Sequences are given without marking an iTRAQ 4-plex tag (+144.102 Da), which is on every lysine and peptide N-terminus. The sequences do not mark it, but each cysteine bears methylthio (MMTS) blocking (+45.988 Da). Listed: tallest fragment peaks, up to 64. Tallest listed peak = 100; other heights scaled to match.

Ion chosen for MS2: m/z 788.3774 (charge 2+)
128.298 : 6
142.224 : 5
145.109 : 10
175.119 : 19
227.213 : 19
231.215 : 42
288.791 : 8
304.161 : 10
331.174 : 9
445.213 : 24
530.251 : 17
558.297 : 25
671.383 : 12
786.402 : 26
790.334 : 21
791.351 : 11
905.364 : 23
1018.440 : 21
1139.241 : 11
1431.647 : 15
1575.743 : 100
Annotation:
* 175.119 = y1
* 304.161 = y2
* 530.251 = y4
* 790.334 = y6
* 905.364 = y7
* 1018.440 = y8
* 331.174 = b2
* 445.213 = b3
* 558.297 = b4
* 671.383 = b5
* 786.402 = b6
* 1575.743 = prec
* 145.109 = tag ion
Ranked matches:
- GENLIDMEPEER (0.99)
Molecular formula: C62[13C]3H106N17[15N]O25S
Precursor error: +2.2 ppm
Matched intensity: 73%
Cleavages seen: 8 of 11
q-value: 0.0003
Measured neutral mass: 1574.740 Da

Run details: The study's record names Triticum aestivum and Triticum turgidum subsp. durum. Sample conditions: material: wholemeal flour (grain); extract: total extractable protein (50% 1-propanol, Tris-HCl, DTT), tryptic peptides; itraq mix: control cultivar (114, 116) and ATI-silenced line (115, 117). The protein sample was treated with trypsin for digestion. Source instrument: Q Exactive HF.